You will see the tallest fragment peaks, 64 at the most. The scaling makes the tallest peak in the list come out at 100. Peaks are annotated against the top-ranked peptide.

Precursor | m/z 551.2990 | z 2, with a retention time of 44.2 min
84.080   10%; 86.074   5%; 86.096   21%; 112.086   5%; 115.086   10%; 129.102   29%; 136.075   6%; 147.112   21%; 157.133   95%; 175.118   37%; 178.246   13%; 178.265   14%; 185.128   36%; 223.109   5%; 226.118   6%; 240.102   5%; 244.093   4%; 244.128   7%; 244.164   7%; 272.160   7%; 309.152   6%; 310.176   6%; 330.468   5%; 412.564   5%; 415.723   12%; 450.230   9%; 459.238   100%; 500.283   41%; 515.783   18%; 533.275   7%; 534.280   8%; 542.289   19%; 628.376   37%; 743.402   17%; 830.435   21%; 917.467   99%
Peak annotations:
ion	m/z
y1+	175.118
y4+	500.283
y5+	628.376
y6+	743.402
y7+	830.435
y7++	415.723
y8+	917.467
y8++	459.238
y9++	515.783
b2+	185.128
b3+	272.160
y8-H2O++	450.230
a2+	157.133
a3+	244.164
parent-H2O++	542.289
internal DK	244.128
imm(K-NH3)	84.080
imm(L/I)	86.096
imm(R-NH3)	112.086
Sequences that fit:
#1 AISSDKPIDR (confidence 0.99)
Theoretical neutral mass: 1100.5826 Da | Precursor mass error: +0.8 ppm | Cleavages seen: 7 of 9 | Specificity: one end was not made by the enzyme | Order taken from the database: P7-D9

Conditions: Sample conditions: organism: Saccharomyces cerevisiae. Digestion enzyme: trypsin. Fragmentation mode: HCD.